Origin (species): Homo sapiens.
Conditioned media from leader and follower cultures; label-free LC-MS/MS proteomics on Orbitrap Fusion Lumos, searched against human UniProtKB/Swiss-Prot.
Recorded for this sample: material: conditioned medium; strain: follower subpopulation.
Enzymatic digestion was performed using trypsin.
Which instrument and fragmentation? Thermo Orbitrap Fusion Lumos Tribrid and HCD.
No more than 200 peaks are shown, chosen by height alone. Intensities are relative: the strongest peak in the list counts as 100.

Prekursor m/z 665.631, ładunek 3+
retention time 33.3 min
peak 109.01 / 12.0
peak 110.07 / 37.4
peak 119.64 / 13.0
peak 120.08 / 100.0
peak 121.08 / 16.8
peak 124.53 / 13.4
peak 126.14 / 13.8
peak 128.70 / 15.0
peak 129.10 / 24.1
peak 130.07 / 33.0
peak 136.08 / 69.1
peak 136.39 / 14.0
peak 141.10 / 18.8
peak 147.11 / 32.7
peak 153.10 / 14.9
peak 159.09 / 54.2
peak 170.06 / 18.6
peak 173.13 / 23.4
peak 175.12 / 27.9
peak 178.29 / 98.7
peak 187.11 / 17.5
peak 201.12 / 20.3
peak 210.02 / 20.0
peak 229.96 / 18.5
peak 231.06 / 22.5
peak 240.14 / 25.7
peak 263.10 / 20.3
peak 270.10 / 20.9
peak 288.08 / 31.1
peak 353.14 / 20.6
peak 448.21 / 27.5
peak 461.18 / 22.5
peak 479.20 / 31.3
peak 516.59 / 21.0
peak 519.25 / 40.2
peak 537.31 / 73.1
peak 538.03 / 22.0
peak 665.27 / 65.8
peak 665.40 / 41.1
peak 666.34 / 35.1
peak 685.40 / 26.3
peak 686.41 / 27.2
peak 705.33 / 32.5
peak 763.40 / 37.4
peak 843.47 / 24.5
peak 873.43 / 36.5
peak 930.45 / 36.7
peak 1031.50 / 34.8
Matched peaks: 120.08 is immonium F, 121.08 is immonium F M+1, 159.09 is immonium W, 175.12 is y1+, 231.06 is b2+, 288.08 is b3+, 448.21 is y4+, 519.25 is y5+, 705.33 is y6+, 873.43 is y8+, 930.45 is y9+, 1031.50 is y10+
Peptide matches: {"DDGISFSNQTGPAWAGSER": 0.99}
Theoretical neutral mass: 1993.8766 Da | Bonds covered: 9 of 18 | Organism: Homo sapiens